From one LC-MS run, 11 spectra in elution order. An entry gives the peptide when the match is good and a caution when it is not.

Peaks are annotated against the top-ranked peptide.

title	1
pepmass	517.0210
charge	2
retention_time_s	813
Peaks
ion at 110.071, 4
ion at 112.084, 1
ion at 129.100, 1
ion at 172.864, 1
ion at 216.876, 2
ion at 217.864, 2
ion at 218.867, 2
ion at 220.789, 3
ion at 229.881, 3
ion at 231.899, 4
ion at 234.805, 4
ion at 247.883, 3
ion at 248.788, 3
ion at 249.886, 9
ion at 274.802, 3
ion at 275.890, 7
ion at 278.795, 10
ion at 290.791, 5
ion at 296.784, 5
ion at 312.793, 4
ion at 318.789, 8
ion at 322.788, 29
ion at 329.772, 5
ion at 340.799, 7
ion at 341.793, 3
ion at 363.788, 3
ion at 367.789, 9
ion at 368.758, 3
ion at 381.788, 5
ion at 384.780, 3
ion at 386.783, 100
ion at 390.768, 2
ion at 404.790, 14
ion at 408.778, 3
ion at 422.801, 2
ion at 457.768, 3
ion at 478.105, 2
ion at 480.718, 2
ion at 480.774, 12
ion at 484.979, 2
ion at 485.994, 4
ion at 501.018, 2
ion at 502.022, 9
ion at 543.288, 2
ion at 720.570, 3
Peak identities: -
Peptide: unidentified

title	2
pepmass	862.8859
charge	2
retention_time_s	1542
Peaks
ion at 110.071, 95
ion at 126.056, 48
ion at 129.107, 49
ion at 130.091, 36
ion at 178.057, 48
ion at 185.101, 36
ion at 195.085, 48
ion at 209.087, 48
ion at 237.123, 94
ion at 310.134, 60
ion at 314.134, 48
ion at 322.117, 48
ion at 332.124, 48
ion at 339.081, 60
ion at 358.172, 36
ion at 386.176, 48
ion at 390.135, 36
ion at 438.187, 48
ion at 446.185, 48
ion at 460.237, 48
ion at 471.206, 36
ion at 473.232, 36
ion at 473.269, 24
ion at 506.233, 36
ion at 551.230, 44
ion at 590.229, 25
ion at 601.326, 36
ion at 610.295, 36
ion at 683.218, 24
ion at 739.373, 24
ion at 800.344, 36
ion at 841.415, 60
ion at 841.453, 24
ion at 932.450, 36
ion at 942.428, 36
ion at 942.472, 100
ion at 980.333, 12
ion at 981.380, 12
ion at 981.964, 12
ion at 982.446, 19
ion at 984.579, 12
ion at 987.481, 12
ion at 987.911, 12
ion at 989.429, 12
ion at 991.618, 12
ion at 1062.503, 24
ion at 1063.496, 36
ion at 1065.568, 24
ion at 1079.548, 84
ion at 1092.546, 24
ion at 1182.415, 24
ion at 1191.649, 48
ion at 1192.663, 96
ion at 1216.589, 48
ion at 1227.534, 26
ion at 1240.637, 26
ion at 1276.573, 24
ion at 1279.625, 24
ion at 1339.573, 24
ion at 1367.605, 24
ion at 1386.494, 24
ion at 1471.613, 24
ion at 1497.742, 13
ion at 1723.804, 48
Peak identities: -
Peptide: none found

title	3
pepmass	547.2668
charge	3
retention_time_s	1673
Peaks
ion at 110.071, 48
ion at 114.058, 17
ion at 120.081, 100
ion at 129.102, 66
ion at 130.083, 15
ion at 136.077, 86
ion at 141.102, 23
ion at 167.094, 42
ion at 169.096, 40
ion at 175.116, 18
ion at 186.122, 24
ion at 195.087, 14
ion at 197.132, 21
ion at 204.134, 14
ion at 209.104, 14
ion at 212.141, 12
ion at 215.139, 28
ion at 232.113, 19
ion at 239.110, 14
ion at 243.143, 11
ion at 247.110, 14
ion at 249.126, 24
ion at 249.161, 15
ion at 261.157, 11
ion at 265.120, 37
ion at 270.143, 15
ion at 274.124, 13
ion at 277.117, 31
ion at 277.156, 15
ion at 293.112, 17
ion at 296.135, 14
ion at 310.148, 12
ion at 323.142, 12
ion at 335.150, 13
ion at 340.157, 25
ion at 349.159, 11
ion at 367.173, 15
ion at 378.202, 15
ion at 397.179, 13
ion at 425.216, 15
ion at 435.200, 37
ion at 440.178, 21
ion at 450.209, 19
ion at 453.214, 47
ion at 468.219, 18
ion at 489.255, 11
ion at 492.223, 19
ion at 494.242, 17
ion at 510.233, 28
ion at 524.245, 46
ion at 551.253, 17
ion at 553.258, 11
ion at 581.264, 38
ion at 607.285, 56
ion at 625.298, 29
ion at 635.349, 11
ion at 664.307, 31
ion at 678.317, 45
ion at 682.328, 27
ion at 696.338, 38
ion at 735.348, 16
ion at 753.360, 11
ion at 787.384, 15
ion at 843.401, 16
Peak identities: 607.285 (y5); 735.348 (y6); 129.102 (y1-H2O); 120.081 (immonium F)
Peptide: VDTILEFSQNMNTK
Posterior probability: 0.20
Competing matches: YGSWLGAISC[Carbamidomethyl]PIC[Carbamidomethyl]R (confidence 0.10); another sequence or form (confidence 0.70)
The fragments do not clearly separate these candidates.

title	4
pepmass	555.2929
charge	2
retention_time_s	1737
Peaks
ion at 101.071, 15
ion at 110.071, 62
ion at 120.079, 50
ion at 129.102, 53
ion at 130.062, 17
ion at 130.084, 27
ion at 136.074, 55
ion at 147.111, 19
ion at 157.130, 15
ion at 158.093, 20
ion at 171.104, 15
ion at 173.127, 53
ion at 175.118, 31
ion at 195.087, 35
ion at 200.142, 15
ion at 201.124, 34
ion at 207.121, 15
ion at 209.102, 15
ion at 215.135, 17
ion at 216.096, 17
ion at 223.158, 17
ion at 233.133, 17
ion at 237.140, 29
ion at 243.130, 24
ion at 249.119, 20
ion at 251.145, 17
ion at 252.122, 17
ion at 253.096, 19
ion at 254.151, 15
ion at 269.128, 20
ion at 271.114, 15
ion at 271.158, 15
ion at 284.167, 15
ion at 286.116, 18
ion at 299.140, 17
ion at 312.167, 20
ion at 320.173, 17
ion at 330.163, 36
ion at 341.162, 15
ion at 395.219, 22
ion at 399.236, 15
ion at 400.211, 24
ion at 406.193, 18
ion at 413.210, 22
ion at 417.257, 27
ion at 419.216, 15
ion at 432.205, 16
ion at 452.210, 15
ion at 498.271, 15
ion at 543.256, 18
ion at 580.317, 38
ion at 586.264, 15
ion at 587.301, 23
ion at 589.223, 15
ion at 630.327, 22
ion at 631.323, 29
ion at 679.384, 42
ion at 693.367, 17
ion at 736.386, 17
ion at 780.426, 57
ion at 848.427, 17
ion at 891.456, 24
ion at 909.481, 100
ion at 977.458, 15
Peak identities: 175.118 (y1); 580.317 (y4); 679.384 (y5); 780.426 (y6); 909.481 (y7); 201.124 (b2); 330.163 (b3); 158.093 (y1-NH3); 399.236 (y3-H2O); 891.456 (y7-H2O); 413.210 (b4-H2O); 173.127 (a2); 136.074 (immonium Y)
Peptide: SLETVYLER
Posterior probability: 0.80
Competing matches: another sequence or form (confidence 0.20)

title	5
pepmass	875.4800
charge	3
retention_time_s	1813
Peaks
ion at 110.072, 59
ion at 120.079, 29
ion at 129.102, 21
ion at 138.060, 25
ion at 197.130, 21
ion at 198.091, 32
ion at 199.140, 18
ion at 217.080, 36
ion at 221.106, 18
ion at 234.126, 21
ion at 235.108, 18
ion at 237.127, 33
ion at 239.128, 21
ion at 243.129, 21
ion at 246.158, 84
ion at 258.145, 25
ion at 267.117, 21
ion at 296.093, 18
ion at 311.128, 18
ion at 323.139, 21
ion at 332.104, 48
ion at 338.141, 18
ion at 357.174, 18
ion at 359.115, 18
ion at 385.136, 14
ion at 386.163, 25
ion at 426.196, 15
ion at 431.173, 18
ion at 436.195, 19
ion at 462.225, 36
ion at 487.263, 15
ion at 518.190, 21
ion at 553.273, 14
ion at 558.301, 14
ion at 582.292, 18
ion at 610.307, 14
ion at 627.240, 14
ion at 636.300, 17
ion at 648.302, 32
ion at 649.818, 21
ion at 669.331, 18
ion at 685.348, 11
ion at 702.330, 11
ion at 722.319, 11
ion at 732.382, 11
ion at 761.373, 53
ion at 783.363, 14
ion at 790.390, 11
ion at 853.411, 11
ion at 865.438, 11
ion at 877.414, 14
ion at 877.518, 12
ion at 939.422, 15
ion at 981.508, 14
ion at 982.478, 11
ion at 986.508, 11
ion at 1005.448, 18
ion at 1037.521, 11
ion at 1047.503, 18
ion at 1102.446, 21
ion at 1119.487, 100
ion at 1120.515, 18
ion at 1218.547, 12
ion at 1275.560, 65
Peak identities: -
Peptide: unassigned

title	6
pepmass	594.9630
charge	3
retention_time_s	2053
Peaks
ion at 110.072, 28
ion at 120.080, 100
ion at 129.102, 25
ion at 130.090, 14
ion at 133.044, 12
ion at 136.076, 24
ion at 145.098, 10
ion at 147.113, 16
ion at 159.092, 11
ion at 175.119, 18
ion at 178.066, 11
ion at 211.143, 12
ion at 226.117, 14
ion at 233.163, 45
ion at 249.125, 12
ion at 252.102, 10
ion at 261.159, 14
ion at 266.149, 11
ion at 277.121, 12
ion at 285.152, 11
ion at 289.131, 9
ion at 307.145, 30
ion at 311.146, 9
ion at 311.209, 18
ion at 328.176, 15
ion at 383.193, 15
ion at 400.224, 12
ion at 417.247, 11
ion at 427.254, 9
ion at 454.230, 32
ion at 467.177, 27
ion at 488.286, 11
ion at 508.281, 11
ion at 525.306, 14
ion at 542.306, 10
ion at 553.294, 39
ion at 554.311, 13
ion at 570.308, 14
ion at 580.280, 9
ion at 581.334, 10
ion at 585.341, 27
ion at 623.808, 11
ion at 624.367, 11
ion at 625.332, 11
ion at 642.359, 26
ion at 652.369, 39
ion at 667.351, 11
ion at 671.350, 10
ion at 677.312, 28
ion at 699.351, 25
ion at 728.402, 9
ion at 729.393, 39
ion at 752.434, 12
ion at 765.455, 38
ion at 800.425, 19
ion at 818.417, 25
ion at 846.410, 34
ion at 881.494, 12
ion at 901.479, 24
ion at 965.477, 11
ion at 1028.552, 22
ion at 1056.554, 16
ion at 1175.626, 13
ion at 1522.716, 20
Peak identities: 147.113 (y1); 307.145 (y2); 467.177 (y3); 677.312 (y5); 623.808 (y10++); 1522.716 (y12); 261.159 (b2); 129.102 (y1-H2O); 289.131 (y2-H2O); 233.163 (a2); 328.176 (GNR internal); 120.080 (immonium F); 133.044 (immonium C(cam))
Peptide: LFFEGNRLEPIC[Carbamidomethyl]C[Carbamidomethyl]K
Posterior probability: 0.85
Competing matches: another sequence or form (confidence 0.15)
Mods: carbamidomethylation on C12 and carbamidomethylation on C13; Formula: C79H123N21O22S2; Calculated mass: 1781.8593 Da; Order taken from the database: L1-F2, F3-E4, G5-E9, P10-I11

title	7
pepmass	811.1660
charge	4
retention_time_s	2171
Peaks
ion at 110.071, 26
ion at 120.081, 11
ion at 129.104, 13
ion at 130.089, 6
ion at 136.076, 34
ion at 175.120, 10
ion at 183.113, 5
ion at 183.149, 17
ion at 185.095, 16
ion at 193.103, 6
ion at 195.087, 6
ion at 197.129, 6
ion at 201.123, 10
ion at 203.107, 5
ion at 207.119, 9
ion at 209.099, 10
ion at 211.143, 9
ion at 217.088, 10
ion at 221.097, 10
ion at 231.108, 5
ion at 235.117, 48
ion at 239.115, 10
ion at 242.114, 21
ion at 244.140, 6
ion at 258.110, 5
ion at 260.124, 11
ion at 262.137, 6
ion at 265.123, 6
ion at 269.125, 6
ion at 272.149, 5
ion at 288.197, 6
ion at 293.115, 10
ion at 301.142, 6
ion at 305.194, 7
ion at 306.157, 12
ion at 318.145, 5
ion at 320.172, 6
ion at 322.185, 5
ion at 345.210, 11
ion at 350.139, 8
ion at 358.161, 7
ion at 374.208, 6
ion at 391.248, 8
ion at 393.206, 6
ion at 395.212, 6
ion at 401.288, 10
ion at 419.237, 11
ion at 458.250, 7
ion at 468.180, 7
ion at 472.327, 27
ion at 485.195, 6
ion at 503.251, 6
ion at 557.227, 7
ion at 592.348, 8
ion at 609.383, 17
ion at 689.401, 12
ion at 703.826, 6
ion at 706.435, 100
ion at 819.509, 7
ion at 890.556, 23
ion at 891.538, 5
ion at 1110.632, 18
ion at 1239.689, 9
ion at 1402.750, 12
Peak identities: -
Peptide: not identified

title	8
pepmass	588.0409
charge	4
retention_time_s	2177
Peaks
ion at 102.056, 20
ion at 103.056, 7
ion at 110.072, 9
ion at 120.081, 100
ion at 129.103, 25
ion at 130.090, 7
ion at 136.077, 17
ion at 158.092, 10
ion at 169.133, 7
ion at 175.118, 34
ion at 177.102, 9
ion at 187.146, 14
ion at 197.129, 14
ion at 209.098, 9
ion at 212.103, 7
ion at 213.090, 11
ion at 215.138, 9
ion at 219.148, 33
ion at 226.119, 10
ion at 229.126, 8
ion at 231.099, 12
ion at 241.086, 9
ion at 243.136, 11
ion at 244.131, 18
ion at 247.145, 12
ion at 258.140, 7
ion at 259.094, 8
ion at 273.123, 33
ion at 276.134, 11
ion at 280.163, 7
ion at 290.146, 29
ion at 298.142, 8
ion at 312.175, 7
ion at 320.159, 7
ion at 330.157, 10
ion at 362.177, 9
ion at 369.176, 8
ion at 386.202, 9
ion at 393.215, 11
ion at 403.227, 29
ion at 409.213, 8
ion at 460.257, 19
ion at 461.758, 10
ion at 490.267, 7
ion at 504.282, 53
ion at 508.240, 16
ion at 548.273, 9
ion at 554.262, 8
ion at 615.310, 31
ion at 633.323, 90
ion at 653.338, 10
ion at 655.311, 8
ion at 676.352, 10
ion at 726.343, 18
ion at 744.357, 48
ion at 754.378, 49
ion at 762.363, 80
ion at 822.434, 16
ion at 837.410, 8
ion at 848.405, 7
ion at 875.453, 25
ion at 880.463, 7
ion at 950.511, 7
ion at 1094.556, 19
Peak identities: -
Peptide: unknown

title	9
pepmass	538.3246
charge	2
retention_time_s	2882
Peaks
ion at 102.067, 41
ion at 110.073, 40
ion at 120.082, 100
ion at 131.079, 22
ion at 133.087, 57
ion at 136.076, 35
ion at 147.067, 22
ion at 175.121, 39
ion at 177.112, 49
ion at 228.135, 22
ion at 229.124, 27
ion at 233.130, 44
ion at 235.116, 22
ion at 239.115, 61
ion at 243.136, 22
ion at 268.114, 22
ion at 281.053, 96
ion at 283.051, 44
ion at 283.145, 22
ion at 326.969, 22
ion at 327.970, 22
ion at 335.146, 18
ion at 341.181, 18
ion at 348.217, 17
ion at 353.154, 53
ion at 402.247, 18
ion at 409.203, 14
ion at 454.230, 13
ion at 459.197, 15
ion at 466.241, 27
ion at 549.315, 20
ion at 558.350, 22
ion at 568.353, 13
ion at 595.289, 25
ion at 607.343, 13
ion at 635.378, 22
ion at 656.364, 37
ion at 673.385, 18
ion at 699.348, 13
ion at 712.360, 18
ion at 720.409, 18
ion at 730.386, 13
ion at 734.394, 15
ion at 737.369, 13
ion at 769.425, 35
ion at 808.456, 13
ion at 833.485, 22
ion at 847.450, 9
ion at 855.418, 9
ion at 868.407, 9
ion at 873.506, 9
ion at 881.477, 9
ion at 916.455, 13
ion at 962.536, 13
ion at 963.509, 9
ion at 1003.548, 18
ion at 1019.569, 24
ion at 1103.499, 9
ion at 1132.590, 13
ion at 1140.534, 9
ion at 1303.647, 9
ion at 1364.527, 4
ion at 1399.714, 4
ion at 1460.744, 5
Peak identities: -
Peptide: unknown

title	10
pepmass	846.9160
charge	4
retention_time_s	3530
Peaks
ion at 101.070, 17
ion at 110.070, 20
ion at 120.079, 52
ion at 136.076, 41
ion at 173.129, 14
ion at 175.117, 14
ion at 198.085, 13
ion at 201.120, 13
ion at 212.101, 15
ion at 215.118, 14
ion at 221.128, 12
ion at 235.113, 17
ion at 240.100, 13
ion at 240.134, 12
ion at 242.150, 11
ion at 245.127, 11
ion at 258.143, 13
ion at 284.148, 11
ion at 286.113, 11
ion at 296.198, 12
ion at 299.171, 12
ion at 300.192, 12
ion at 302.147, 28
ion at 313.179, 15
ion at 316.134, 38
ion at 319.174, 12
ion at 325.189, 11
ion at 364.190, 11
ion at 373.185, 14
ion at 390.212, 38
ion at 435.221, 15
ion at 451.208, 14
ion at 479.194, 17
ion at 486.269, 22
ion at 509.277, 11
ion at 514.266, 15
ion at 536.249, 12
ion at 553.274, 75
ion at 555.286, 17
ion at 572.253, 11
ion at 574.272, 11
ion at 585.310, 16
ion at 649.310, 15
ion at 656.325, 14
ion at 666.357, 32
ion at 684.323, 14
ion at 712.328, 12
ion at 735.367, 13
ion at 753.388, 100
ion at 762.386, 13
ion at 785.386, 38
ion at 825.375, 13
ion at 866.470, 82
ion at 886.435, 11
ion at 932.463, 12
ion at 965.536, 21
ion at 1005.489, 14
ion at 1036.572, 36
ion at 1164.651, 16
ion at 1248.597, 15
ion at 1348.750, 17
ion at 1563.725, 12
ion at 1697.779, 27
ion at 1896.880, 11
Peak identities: -
Peptide: none found

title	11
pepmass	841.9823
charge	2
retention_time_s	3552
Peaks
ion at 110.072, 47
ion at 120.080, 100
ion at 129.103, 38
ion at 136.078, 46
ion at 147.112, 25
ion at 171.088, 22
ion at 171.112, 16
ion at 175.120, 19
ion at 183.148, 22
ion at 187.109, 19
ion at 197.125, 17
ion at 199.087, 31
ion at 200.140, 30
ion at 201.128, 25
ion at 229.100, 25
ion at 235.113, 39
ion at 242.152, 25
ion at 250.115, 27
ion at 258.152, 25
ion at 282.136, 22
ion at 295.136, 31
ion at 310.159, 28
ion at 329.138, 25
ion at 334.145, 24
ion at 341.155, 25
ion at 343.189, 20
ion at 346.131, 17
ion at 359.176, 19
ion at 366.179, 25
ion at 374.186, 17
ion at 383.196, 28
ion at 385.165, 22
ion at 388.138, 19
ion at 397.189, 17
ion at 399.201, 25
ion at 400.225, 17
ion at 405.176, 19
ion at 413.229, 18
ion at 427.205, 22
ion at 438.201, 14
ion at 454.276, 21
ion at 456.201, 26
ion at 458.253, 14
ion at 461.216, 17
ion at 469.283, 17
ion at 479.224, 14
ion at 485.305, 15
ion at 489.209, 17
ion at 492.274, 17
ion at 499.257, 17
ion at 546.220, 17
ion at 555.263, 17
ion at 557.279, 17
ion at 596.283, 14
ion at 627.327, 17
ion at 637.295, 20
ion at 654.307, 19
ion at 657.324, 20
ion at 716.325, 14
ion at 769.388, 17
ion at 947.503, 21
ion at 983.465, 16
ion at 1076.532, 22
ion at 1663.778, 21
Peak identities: -
Peptide: unknown

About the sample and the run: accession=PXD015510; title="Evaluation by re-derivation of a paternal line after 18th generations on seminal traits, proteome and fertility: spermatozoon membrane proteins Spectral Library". Organism: Oryctolagus cuniculus cuniculus. The study asks whether 18 generations of selection for daily growth in a paternal rabbit line changed seminal traits, seminal plasma and sperm proteome, and fertility, comparing two groups re-derived from vitrified embryos. This dataset is the spectral library for spermatozoon membrane proteins, built from a pool of all membrane samples. Recorded for this sample: strain: paternal line R; material: spermatozoa. Proteolysis: trypsin. Acquired on TripleTOF 5600.